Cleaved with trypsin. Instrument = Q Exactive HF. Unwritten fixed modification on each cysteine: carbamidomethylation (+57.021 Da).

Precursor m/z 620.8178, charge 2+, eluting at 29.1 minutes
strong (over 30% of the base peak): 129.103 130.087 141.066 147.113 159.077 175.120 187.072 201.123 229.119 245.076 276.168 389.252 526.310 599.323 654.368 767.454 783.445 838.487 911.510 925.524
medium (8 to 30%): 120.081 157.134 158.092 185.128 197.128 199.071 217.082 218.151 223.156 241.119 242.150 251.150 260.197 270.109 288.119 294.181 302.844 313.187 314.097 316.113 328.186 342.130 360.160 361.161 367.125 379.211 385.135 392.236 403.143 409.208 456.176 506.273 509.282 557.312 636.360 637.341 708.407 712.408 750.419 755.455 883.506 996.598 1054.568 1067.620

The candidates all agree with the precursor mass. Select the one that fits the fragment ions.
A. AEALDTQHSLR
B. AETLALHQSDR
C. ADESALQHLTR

Answer: C (ADESALQHLTR). Matched b and y ions per candidate: 1 for A, 1 for B and 12 for C.

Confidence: confident
Peaks accounted for: 175.120: y1; 276.168: y2; 389.252: y3; 526.310: y4; 654.368: y5; 767.454: y6; 838.487: y7; 925.524: y8; 1054.568: y9; 187.072: b2; 316.113: b3; 403.143: b4; 158.092: y1-NH3; 509.282: y4-NH3; 636.360: y5-H2O; 637.341: y5-NH3; 750.419: y6-NH3; 385.135: b4-H2O; 456.176: b5-H2O; 159.077: a2; 288.119: a3; 157.134: int(AL-CO); 185.128: int(AL); 199.071: int(ES-H2O); 217.082: int(ES); 223.156: int(HL-CO); 242.150: int(LQ); 245.076: int(DE); 251.150: int(HL); 313.187: int(ALQ); 379.211: int(LQH)
Likely also present: RTNVQLAQLAK [z=2] - 147.113: y1; 218.151: y2; 599.323: b5; 712.408: b6; 783.445: b7; 911.510: b8